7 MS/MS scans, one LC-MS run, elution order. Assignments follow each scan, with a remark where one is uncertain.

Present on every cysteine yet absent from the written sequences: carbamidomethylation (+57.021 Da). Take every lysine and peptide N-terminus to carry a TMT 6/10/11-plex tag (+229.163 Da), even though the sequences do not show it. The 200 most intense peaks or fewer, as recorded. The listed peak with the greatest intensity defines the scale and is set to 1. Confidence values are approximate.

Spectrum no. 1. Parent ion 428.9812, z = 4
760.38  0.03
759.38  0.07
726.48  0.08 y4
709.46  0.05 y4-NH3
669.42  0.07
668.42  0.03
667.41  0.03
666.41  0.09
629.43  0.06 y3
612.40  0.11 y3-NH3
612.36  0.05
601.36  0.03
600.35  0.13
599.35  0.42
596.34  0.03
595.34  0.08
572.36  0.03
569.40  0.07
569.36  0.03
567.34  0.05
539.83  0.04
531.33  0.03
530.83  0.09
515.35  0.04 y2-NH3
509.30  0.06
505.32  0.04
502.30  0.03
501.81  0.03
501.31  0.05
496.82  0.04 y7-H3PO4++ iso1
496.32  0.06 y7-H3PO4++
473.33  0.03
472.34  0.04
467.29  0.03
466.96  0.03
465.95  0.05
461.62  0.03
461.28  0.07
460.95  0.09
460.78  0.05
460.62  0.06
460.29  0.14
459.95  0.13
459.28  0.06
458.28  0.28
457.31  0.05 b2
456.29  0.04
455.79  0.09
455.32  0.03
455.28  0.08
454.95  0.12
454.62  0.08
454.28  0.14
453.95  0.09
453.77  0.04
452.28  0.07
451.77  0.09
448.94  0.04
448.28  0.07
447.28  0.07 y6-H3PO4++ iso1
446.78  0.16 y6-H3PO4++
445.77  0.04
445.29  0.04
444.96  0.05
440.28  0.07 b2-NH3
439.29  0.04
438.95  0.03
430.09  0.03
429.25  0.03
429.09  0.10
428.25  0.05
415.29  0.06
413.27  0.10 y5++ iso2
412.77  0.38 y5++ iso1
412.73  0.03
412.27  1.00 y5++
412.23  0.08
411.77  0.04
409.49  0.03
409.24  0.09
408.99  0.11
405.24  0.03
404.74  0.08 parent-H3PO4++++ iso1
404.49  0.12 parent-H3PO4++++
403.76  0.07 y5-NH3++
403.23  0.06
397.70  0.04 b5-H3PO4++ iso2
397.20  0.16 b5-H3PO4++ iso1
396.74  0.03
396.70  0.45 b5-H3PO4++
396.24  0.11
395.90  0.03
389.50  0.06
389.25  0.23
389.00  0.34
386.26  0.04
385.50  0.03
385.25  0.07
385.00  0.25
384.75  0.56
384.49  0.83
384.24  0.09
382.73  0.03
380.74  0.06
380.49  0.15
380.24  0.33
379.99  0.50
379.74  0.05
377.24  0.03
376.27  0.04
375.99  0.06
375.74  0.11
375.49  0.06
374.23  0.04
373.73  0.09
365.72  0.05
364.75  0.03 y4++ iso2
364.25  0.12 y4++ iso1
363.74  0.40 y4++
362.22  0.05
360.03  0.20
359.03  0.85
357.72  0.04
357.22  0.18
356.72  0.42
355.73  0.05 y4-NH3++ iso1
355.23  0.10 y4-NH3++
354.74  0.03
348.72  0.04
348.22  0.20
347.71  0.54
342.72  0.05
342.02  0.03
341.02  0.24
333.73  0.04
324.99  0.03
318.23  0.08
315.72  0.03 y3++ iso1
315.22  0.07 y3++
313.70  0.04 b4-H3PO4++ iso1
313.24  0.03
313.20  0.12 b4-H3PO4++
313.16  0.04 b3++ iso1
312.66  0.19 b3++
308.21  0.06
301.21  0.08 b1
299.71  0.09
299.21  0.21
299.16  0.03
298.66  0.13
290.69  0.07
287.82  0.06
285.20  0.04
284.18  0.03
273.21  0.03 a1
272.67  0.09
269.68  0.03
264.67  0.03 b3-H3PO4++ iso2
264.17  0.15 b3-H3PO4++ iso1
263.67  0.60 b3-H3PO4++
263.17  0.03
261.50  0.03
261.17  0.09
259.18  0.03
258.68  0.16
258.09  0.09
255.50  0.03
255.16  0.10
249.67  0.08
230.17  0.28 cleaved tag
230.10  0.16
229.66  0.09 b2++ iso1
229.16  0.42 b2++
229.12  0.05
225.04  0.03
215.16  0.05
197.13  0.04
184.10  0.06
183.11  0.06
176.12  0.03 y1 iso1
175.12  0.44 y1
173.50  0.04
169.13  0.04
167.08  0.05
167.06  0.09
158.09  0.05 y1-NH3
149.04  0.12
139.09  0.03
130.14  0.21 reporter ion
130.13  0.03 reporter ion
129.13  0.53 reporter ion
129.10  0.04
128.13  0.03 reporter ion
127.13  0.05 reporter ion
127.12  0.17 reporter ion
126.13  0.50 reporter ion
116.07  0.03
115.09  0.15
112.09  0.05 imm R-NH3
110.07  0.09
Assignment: ARS[Phospho]VS[Phospho]PPPKR, probability 0.99
Modifications: phosphorylation on S3 and phosphorylation on S5
Share of listed intensity explained: 36%
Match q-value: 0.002

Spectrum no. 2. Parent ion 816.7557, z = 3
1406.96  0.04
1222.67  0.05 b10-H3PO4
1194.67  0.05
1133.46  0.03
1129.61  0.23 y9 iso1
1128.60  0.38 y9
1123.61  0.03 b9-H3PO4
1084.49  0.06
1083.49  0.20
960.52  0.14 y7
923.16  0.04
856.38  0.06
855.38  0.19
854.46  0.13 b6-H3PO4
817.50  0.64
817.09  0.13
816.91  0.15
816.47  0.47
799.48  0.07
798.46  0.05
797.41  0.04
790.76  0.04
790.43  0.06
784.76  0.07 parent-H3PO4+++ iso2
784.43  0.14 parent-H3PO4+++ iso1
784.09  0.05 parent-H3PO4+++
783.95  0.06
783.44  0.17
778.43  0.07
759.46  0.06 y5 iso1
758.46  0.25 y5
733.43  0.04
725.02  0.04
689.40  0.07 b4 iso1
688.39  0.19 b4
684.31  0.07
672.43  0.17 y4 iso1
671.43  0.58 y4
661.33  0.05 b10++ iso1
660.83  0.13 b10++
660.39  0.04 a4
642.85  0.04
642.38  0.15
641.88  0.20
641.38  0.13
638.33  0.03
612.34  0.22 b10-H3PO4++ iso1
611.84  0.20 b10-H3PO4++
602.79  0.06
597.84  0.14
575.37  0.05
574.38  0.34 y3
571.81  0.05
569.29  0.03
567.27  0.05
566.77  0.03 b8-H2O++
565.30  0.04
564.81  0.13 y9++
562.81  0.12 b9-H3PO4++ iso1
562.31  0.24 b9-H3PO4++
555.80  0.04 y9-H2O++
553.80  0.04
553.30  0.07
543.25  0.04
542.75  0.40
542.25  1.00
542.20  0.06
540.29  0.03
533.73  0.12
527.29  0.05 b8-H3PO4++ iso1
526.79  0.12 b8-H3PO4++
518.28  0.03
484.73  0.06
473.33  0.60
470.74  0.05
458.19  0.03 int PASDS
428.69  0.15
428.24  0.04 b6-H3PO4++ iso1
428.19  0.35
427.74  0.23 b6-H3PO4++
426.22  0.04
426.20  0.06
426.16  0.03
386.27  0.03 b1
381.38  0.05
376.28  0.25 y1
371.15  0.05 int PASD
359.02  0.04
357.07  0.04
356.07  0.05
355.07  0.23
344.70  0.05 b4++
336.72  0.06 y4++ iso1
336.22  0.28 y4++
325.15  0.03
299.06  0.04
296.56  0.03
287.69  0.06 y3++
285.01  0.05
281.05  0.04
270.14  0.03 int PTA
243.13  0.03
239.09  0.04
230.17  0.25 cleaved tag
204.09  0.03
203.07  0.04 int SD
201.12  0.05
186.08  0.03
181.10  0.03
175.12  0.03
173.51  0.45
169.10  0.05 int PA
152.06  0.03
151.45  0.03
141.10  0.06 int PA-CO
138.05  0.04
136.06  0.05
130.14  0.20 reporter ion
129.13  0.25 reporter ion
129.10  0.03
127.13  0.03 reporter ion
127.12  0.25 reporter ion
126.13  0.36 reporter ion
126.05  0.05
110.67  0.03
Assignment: RSSQPS[Phospho]PTAVPASDSPPTK, probability 0.98
Modifications: phosphorylation on S6
Share of listed intensity explained: 45%
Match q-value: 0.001

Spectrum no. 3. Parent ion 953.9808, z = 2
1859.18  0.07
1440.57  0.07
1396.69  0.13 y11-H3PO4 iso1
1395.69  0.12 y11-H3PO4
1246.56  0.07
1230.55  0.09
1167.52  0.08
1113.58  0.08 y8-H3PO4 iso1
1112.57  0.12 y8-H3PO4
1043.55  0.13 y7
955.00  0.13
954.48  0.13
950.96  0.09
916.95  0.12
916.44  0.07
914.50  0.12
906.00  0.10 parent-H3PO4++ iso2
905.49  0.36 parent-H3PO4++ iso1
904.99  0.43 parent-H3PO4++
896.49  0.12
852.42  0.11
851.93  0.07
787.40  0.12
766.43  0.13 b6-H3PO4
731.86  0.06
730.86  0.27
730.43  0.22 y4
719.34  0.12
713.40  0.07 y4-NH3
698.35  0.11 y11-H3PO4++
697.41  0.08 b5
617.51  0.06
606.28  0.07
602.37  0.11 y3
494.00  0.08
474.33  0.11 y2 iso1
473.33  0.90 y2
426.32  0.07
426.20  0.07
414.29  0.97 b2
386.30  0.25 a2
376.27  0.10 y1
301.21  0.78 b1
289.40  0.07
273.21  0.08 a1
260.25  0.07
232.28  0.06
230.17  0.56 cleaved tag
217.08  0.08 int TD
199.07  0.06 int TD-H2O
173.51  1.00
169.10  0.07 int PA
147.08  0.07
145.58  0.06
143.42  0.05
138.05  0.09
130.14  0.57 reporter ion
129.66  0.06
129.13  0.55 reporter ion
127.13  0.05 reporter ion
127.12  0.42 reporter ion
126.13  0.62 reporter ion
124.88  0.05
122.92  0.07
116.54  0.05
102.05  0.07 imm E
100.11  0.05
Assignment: AIPADS[Phospho]PTDQEPK, probability 0.99
Modifications: phosphorylation on S6
Share of listed intensity explained: 68%
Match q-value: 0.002

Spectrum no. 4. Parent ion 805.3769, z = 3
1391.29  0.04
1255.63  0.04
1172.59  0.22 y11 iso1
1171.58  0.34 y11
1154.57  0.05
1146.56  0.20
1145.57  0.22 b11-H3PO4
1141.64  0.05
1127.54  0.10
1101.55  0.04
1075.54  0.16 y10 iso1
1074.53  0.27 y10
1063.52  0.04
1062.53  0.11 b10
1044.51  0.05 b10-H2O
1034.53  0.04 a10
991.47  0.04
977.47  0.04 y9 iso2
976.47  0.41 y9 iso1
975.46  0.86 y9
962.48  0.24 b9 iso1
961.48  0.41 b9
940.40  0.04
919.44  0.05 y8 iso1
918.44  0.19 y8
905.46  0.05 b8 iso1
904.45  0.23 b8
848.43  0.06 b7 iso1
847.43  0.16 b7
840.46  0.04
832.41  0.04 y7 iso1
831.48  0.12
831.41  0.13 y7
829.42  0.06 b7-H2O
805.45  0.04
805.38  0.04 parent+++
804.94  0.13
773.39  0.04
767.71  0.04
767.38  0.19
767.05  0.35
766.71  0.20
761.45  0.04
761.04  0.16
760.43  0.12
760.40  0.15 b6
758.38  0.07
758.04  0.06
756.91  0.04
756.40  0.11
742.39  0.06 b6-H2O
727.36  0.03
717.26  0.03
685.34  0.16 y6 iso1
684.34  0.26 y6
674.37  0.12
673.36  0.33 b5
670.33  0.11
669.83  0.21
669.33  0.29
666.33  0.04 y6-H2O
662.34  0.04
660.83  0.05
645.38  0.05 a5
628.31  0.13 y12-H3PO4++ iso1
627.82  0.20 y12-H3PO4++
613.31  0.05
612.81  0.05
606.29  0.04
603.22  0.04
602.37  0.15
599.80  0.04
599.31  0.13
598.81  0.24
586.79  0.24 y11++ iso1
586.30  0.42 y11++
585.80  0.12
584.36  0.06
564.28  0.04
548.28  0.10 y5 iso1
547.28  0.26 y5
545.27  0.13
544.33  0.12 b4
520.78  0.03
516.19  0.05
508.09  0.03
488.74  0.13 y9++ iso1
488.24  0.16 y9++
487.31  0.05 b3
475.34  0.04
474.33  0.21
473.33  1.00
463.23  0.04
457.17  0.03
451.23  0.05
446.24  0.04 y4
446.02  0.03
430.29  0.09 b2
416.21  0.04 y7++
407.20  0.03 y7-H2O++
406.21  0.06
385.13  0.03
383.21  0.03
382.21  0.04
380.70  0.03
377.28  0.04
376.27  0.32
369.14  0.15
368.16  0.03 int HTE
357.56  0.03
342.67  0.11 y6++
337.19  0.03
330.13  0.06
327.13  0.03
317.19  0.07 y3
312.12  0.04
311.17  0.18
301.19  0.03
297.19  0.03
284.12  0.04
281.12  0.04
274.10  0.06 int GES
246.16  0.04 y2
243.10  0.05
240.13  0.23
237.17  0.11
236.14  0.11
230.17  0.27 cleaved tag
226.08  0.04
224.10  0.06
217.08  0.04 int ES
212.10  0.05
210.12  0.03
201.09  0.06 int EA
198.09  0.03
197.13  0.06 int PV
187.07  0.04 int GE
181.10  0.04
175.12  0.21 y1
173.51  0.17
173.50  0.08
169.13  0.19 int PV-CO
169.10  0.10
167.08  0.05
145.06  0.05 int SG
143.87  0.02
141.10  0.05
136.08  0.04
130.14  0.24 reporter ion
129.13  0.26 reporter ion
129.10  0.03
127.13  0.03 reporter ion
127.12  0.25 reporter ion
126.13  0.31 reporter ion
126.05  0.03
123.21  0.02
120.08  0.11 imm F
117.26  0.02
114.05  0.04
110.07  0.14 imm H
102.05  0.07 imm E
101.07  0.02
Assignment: SLGGESSGGTT[Phospho]PVGSFHTEAAR, probability 0.99
Modifications: phosphorylation on T11
Share of listed intensity explained: 54%
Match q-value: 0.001

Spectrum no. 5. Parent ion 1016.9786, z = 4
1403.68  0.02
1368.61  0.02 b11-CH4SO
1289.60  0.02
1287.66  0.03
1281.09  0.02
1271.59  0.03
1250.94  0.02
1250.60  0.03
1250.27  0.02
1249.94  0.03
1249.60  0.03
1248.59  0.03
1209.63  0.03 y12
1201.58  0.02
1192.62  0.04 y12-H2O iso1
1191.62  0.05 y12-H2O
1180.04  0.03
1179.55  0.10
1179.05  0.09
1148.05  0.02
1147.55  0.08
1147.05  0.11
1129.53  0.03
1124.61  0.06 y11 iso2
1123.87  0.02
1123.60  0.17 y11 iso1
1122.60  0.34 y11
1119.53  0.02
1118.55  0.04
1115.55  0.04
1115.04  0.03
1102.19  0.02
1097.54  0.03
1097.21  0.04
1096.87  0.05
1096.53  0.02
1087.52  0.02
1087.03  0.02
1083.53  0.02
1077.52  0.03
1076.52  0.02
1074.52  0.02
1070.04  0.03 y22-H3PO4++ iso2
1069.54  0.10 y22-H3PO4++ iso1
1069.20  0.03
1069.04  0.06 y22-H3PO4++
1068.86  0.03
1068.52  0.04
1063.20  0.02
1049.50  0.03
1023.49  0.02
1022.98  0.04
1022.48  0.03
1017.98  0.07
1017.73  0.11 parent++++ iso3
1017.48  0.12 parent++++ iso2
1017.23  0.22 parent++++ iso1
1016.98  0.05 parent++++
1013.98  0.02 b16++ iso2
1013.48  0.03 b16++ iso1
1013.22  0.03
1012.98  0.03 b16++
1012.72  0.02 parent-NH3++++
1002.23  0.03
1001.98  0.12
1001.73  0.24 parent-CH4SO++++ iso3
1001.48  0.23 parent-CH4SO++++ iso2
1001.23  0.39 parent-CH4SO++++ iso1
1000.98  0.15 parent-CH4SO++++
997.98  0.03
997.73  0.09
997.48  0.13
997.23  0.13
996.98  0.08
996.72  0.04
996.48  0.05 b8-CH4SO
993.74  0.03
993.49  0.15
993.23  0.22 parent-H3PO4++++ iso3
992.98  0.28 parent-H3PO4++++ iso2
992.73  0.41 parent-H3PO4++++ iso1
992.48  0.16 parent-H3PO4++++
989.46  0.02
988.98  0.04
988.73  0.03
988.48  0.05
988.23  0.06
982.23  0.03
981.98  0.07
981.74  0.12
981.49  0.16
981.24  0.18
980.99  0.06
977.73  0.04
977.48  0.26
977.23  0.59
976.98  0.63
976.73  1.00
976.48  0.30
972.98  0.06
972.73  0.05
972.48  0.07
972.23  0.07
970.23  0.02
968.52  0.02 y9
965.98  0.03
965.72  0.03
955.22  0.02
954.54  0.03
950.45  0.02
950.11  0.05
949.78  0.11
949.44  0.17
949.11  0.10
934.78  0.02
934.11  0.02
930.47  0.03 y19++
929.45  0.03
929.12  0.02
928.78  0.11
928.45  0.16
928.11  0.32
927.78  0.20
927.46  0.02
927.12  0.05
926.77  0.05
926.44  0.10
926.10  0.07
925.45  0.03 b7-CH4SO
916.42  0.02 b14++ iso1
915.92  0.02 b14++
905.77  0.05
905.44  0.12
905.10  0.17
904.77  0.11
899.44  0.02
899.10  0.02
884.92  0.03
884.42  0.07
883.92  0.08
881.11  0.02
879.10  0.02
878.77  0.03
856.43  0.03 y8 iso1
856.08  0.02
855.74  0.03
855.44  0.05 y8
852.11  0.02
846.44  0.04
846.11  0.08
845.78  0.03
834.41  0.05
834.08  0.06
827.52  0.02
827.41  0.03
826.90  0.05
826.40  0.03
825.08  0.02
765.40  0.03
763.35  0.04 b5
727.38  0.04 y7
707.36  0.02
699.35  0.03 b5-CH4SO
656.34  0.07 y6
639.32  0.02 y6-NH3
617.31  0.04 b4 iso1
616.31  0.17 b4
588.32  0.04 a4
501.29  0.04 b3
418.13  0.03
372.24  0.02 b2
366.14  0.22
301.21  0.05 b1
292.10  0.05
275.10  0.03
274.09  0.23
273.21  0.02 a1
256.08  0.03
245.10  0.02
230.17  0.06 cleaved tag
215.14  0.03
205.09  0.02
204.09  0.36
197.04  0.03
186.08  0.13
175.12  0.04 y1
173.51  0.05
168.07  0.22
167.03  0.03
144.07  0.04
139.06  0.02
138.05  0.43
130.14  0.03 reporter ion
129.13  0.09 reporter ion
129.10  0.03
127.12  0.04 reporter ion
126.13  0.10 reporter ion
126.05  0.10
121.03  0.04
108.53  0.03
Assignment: AAEDM[Oxidation]PEAEQDLERPPT[Phospho]PAGGRPDSPGLQAPAGQQR, probability 0.55; AAEDM[Oxidation]PEAEQDLERPPTPAGGRPDS[Phospho]PGLQAPAGQQR, probability 0.35
The site of the modification is ambiguous.

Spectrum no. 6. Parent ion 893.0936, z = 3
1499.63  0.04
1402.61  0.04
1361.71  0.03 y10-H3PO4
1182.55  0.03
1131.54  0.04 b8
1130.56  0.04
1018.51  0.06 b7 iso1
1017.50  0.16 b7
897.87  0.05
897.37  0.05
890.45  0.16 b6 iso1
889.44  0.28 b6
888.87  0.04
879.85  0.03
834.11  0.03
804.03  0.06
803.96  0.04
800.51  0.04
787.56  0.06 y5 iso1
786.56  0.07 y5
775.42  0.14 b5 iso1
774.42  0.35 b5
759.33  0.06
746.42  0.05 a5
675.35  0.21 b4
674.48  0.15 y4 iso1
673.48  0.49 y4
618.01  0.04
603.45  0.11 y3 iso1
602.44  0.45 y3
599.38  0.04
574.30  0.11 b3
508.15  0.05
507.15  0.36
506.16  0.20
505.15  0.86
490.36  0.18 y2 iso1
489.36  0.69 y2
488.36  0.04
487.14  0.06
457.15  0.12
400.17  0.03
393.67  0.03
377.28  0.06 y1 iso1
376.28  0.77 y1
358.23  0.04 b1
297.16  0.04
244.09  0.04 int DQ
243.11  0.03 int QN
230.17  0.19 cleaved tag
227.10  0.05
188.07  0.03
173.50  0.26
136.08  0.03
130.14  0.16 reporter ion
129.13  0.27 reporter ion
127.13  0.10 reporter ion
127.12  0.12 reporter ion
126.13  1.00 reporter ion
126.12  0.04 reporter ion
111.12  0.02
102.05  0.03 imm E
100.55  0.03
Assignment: QSETVDQNSDS[Phospho]DEM[Oxidation]LAILK, probability 0.70; QSETVDQNS[Phospho]DSDEM[Oxidation]LAILK, probability 0.25
The site of the modification is ambiguous.

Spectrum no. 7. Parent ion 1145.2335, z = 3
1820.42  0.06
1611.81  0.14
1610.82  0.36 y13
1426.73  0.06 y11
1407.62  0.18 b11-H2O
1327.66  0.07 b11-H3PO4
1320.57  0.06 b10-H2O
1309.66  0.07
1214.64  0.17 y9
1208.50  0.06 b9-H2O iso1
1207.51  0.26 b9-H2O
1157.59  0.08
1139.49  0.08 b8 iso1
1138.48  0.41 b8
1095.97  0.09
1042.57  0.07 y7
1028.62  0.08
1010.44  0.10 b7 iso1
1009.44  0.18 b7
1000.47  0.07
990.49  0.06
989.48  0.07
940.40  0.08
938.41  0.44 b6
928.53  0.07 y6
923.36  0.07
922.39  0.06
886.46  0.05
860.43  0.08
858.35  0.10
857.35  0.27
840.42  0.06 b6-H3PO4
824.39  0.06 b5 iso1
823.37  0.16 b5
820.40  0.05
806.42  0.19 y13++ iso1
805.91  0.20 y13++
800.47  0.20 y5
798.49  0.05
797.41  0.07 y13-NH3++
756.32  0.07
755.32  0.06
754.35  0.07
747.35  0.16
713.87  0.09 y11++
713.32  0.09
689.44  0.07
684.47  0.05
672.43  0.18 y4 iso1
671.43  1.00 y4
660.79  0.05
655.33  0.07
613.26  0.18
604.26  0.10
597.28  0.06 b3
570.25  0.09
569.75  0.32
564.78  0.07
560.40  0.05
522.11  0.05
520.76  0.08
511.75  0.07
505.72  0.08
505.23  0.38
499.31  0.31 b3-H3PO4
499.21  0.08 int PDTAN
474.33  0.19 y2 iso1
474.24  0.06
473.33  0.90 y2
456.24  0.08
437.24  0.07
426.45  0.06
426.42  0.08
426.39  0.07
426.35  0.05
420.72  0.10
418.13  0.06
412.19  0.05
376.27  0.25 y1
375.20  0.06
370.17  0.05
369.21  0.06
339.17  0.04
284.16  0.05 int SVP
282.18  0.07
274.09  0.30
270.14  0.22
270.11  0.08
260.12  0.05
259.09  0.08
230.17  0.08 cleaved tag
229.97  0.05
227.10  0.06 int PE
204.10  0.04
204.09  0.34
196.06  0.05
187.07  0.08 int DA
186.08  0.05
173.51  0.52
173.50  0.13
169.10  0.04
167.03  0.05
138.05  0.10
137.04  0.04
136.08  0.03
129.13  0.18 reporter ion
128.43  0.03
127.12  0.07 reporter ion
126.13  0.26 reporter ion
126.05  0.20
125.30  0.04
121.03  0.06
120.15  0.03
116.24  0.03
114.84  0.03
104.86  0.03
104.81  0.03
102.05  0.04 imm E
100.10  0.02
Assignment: SLS[Phospho]PEDAESLSVLSVPSPDTANQEPTPK, probability 0.85; S[Phospho]LSPEDAESLSVLSVPSPDTANQEPTPK, probability 0.10
The site of the modification is ambiguous.
Modifications: phosphorylation on S3
Share of listed intensity explained: 50%

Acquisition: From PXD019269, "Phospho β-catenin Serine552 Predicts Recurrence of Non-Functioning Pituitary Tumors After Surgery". Taxon: Homo sapiens. Phosphoproteomic comparison of non-functioning pituitary neuroendocrine tumours grouped as non-invasive/non-recurrent, invasive and recurrent, aiming to find phosphorylation markers of recurrence after surgery. Tumour lysates were pooled per subgroup, TMT 4-plex labelled, combined, fractionated into 12 fractions and each fraction run in duplicate. Sample conditions: material: pituitary tumour tissue; clinical group: non-functioning pituitary tumour; extract: TiO2 phosphopeptide enrichment; tmt channels: non-invasive/non-recurrent (126), invasive (127, 129), recurrent (130); fraction: bRPLC fraction 10. Enzyme used for proteolysis: trypsin. Spectra were acquired by HCD fragmentation; the instrument was LTQ Orbitrap.